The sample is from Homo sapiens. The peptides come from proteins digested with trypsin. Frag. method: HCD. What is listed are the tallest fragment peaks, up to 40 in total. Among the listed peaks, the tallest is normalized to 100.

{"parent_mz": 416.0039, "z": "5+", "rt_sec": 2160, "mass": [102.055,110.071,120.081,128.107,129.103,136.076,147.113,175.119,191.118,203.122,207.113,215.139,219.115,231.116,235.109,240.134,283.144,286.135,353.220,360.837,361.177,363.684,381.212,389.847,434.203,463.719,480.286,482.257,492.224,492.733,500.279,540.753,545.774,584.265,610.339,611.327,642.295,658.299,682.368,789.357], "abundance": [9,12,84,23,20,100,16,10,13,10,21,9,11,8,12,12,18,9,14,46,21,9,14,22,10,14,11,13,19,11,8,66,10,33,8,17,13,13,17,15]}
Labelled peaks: 175.119 is y1 +R | 434.203 is y4 +GSD | 286.135 is y5(2+) +H | 642.295 is y6 +A | 789.357 is y7 +F | 463.719 is y8(2+) +H | 492.224 is y9(2+) +G | 540.753 is y10(2+) +P | 360.837 is y10(3+) | 584.265 is y11(2+) +S | 389.847 is y11(3+) | 500.279 is b4 | 240.134 is b2-18 | 353.220 is b3-18 | 482.257 is b4-18 | 102.055 is a1 | 191.118 is int. FA-28 | 207.113 is int. FS-28 | 219.115 is int. FA | 235.109 is int. FS | 110.071 is Imm-H | 120.081 is Imm-F | 136.076 is Imm-Y
Candidate peptides: {"EKLEVYFSPGHFAHGSDR": 0.99}
Molecular formula: C94H134N26O28; Calculated monoisotopic mass: 2074.9861 Da; Explained intensity: 71%; From protein: Lysophospholipase D GDPD3 (GDPD3, Q7L5L3); Position in protein: 113-130; Organism: Homo sapiens; Order not fixed by the main ion series: E1-E4, V5-F7, G15-D17